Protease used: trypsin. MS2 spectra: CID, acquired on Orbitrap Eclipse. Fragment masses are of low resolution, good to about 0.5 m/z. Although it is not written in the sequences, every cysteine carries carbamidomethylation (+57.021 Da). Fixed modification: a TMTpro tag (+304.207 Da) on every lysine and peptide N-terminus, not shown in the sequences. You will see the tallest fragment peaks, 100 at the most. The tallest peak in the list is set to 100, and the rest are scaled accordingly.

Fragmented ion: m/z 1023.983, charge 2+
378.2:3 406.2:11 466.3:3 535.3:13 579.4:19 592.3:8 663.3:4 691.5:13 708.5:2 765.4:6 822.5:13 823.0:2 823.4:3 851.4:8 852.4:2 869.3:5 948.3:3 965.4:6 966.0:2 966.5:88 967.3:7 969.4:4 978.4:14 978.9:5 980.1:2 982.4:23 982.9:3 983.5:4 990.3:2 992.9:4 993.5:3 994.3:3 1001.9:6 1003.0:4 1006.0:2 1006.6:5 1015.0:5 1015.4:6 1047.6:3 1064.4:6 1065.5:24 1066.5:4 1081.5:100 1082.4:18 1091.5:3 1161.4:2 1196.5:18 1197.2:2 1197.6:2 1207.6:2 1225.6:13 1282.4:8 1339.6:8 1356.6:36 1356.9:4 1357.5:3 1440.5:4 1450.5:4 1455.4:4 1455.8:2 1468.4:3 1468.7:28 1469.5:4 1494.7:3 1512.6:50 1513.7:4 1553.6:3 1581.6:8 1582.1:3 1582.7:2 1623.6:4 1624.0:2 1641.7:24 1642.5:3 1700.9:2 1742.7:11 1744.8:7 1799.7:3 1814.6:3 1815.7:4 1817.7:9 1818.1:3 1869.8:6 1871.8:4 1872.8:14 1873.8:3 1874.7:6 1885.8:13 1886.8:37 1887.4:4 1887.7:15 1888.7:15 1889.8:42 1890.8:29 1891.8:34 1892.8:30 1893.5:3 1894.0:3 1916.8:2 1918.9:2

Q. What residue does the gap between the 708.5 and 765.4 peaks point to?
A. The step is 56.9; glycine (G) has residue mass 57.0 and matches it.

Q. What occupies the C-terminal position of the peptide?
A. R (arginine).

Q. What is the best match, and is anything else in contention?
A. {"TEGVCDVCGGELYQR": "99%"}

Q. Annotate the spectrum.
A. 406.2 (b1), 466.3 (y3), 535.3 (b2), 579.4 (y4), 592.3 (b3), 663.3 (a4), 691.5 (b4), 708.5 (y5), 765.4 (y6), 822.5 (y7), 851.4 (b5), 852.4 (b5 isotope), 965.4 (y8-NH3), 966.5 (b6), 967.3 (b6 isotope), 982.4 (y8), 1015.0 (prec-H2O++), 1047.6 (b7-H2O), 1065.5 (b7), 1066.5 (b7 isotope), 1081.5 (y9), 1082.4 (y9 isotope), 1196.5 (y10), 1207.6 (b8-H2O), 1225.6 (b8), 1339.6 (b10), 1356.6 (y11), 1455.8 (y12), 1468.7 (b11), 1469.5 (b11 isotope), 1494.7 (y13-H2O), 1512.6 (y13), 1513.7 (y13 isotope), 1581.6 (b12), 1623.6 (y14-H2O), 1641.7 (y14), 1642.5 (y14 isotope), 1744.8 (b13), 1872.8 (b14), 1873.8 (b14 isotope)

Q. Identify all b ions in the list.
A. b1, b2, b3, b4, b5, b6, b7, b8, b10, b11, b12, b13 and b14.

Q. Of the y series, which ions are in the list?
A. y3, y4, y5, y6, y7, y8, y9, y10, y11, y12, y13 and y14.